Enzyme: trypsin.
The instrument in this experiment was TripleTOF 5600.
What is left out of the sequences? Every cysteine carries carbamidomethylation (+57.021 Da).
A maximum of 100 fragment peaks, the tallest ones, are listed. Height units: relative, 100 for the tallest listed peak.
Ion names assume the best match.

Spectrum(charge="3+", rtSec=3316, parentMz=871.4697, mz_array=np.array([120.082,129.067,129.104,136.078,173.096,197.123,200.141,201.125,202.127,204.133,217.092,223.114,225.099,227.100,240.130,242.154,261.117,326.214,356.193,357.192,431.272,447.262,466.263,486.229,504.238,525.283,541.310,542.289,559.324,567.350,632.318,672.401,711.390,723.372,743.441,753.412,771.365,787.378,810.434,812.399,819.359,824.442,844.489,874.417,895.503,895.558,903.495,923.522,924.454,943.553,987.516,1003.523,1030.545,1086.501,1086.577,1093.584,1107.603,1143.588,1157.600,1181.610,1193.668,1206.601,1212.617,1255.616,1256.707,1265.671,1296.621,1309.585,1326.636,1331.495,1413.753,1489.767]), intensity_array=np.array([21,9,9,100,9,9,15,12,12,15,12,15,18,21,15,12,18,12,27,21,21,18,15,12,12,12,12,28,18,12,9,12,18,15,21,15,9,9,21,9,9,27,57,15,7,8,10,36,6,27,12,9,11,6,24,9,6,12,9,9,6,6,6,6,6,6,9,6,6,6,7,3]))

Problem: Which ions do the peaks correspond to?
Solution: 204.13 = y(2) +GK, 559.32 = y(5) +QNL, 672.40 = y(6) +I, 743.44 = y(7) +A, 844.49 = y(8) +T, 943.55 = y(9) +V, 1193.67 = y(11) +SY, 1413.75 = y(13) +GY, 567.35 = b(5), 753.41 = b(7) +DA, 810.43 = b(8) +G, 923.52 = b(9) +L, 1086.58 = b(10) +Y, 1256.71 = b(12) +LG, 129.10 = y(1)-18, 542.29 = y(5)-17, 1489.77 = b(14)-17, 356.19 = internal IQN, 447.26 = internal GLYL, 136.08 = imm. Y

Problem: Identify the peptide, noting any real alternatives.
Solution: VPEKIDAGLYLGYSYVTAIQNLGK - 99%

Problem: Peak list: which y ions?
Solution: y2, y5, y6, y7, y8, y9, y11 and y13.